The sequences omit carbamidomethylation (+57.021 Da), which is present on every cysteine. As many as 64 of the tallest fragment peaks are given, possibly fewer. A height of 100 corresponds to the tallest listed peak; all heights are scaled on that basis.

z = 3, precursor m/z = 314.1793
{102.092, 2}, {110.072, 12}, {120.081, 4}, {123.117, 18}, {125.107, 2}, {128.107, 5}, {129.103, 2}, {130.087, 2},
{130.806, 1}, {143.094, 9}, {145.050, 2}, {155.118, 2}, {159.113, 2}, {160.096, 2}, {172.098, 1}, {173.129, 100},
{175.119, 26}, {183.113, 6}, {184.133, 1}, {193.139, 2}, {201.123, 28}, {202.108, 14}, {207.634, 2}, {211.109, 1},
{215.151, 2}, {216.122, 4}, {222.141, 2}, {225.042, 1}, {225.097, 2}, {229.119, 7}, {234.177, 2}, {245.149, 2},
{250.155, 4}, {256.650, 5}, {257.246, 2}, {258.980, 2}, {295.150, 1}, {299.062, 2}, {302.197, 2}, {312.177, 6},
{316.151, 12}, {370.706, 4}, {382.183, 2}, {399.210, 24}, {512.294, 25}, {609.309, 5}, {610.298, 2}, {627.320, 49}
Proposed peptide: LSLDLSHR - 99%
Mods: none | Theoretical neutral mass: 939.5138 Da | Share of listed intensity explained: 76% | Cleavages seen: 6 of 7 | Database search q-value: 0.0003 | Protein's organism: Homo sapiens | Residues the ladder does not order: L1-S2
Labelled peaks: 110.072: Imm-H | 173.129: a(2) | 175.119: y(1) | 183.113: b(2)-H2O | 201.123: b(2) | 225.097: SH internal | 229.119: LD internal | 256.650: y(4)(2+) | 295.150: y(2)-NH3 | 312.177: y(2) | 316.151: SLD internal | 370.706: y(6)(2+) | 382.183: y(3)-NH3 | 399.210: y(3) | 512.294: y(4) | 609.309: y(5)-H2O | 610.298: y(5)-NH3 | 627.320: y(5)

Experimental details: The biological material was derived from Homo sapiens. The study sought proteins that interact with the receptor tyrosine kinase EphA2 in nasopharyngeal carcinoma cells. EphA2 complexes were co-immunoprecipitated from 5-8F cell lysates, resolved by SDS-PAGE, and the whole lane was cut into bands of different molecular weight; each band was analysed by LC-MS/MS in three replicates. Sample details: strain: 5-8F nasopharyngeal carcinoma cell line; material: cell lysate; health: nasopharyngeal carcinoma; extract: anti-EphA2 co-immunoprecipitate, SDS-PAGE in-gel tryptic digest. Digested with trypsin. The measurements used Q Exactive as the mass spectrometer and HCD for fragmentation.